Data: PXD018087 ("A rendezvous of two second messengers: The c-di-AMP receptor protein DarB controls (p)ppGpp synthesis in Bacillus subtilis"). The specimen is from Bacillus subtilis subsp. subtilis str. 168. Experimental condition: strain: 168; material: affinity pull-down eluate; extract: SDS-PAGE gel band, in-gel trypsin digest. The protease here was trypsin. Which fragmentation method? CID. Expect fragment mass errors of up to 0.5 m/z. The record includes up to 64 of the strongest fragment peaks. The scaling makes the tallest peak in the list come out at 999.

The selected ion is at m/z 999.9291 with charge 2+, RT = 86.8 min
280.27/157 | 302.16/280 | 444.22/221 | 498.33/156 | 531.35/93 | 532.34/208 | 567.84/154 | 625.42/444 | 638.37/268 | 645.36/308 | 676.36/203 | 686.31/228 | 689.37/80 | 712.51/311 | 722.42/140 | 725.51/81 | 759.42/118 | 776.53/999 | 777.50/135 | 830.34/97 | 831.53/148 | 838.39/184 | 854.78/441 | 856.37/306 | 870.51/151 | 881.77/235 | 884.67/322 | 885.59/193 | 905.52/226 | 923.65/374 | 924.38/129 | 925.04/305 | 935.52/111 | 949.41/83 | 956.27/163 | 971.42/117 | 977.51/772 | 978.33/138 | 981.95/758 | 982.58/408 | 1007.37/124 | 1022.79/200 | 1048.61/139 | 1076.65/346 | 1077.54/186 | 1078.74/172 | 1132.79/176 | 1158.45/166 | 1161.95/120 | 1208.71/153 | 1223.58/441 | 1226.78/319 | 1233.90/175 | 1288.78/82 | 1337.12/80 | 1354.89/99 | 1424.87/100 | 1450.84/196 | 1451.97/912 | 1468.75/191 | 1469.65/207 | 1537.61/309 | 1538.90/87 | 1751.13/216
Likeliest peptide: [Gln->pyro-Glu]-QQM[Oxidation]EEQGFVFSGTSPDGR, probability 99%
PTMs: cyclisation to pyroglutamate on the N-terminus and oxidation on M3
Chemical formula: C84H123N23O32S
Precursor mass error: +0.6 ppm
Intensity explained: 41%
Protein: CTP synthase (pyrG, P13242)
Order not fixed by the main ion series: Q1-E5, G12-T13, P15-R18
Assigned peaks:
mz,ion
444.22,y4
498.33,b4-H2O
531.35,y5
645.36,b5
689.37,y7
759.42,y8-NH3
776.53,y8
777.50,y8 M+1
830.34,b7
905.52,y9-H2O
923.65,y9
949.41,a8
977.51,b8
978.33,b8 M+1
1022.79,y10
1048.61,a9
1076.65,b9
1077.54,b9 M+1
1208.71,y12-H2O
1223.58,b10
1226.78,y12
1354.89,y13
1450.84,b13-H2O
1468.75,b13
1469.65,b13 M+1